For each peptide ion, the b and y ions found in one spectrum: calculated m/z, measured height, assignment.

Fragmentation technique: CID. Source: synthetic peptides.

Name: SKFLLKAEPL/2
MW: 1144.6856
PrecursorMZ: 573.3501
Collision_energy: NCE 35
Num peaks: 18
216.134 32 b2
229.155 71 y2
279.168 2 y5 2+
295.189 3 b5 2+
358.197 4 y3
363.203 24 b3
459.276 1 b8 2+
476.287 31 b4
507.803 13 b9 2+
529.834 11 y9 2+
557.329 42 y5
589.371 15 b5
670.413 42 y6
717.466 12 b6
783.497 39 y7
788.503 7 b7
917.545 100 b8
930.566 100 y8

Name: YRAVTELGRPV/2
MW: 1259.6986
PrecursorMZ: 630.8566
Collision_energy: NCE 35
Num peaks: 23
215.139 8 y2
296.166 1 b5 2+
320.172 7 b2
335.698 1 y6 2+
371.240 2 y3
386.222 2 y7 2+
391.209 3 b3
417.229 7 b7 2+
428.262 5 y4
490.277 4 b4
523.791 100 b9 2+
541.346 33 y5
549.325 3 y10 2+
572.317 8 b10 2+
591.325 4 b5
670.388 3 y6
720.367 23 b6
771.436 16 y7
833.452 8 b7
870.504 8 y8
890.473 7 b8
941.541 27 y9
1046.574 2 b9

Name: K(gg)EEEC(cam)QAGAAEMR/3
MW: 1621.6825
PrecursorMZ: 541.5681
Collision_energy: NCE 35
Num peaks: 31
175.119 1 y1
289.142 5 y5 2+
306.159 9 y2
315.640 2 b4 2+
317.652 4 y6 2+
353.171 10 y7 2+
372.188 9 b2
395.655 8 b5 2+
417.200 5 y8 2+
435.202 19 y3
459.685 48 b6 2+
495.203 87 b7 2+
497.216 11 y9 2+
501.230 9 b3
506.239 54 y4
523.714 35 b8 2+
559.233 22 b9 2+
561.737 3 y10 2+
577.276 21 y5
594.751 15 b10 2+
626.258 3 y11 2+
630.273 6 b4
634.298 100 y6
659.272 9 b11 2+
690.780 3 y12 2+
705.335 28 y7
724.793 2 b12 2+
790.304 5 b5
833.393 3 y8
918.362 5 b6
989.399 2 b7

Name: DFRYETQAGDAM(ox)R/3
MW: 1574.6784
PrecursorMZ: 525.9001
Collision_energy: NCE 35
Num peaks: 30
175.119 4 y1
254.613 1 y4 2+
263.103 2 b2
283.124 3 y5 2+
318.642 12 y6 2+
322.154 3 y2
356.158 2 b5 2+
382.671 10 y7 2+
393.191 10 y3
406.682 12 b6 2+
419.204 3 b3
433.195 12 y8 2+
470.712 55 b7 2+
497.717 23 y9 2+
506.230 100 b8 2+
508.218 27 y4
534.741 7 b9 2+
565.240 76 y5
579.248 4 y10 2+
582.267 1 b4
592.254 10 b10 2+
627.773 2 b11 2+
636.277 53 y6
657.299 10 y11 2+
701.291 2 b12 2+
711.310 10 b5
764.336 4 y7
812.357 10 b6
865.383 1 y8
940.416 8 b7

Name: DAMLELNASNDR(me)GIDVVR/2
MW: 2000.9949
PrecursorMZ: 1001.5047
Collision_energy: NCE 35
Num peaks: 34
373.256 26 y3
431.196 1 b4
488.283 3 y4
560.238 3 b5
601.367 2 y5
608.326 2 y11 2+
658.388 15 y6
665.347 2 y12 2+
672.814 5 b12 2+
673.323 6 b6
701.325 2 b13 2+
721.889 15 y13 2+
757.867 3 b14 2+
786.410 2 y14 2+
787.365 2 b7
815.380 2 b15 2+
828.505 30 y7
842.952 5 y15 2+
858.403 7 b8
908.473 5 y16 2+
914.449 2 b17 2+
943.991 100 y17 2+
945.435 8 b9
1059.478 2 b10
1144.607 1 y10
1174.505 3 b11
1215.644 1 y11
1329.687 1 y12
1344.621 6 b12
1401.643 1 b13
1514.727 10 b14
1629.754 48 b15
1728.822 5 b16
1827.891 9 b17

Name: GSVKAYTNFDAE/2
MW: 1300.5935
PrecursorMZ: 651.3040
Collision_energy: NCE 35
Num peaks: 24
219.098 18 y2
244.129 1 b3
334.124 18 y3
372.224 7 b4
411.211 2 b8 2+
443.261 15 b5
481.193 25 y4
484.745 10 b9 2+
542.259 66 b10 2+
577.777 100 b11 2+
579.277 13 y10 2+
595.236 26 y5
606.325 80 b6
622.793 25 y11 2+
696.284 47 y6
707.372 35 b7
821.415 35 b8
859.347 12 y7
930.384 16 y8
968.484 47 b9
1058.479 7 y9
1083.510 81 b10
1154.548 65 b11
1157.547 1 y10

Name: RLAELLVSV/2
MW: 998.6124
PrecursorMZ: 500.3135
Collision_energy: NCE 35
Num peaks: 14
205.118 47 y2
270.192 1 b2
304.187 10 y3
341.230 7 b3
348.724 2 b6 2+
398.258 18 b7 2+
417.271 4 y4
441.774 100 b8 2+
470.272 6 b4
530.355 1 y5
583.356 4 b5
696.440 27 b6
795.509 93 b7
882.541 12 b8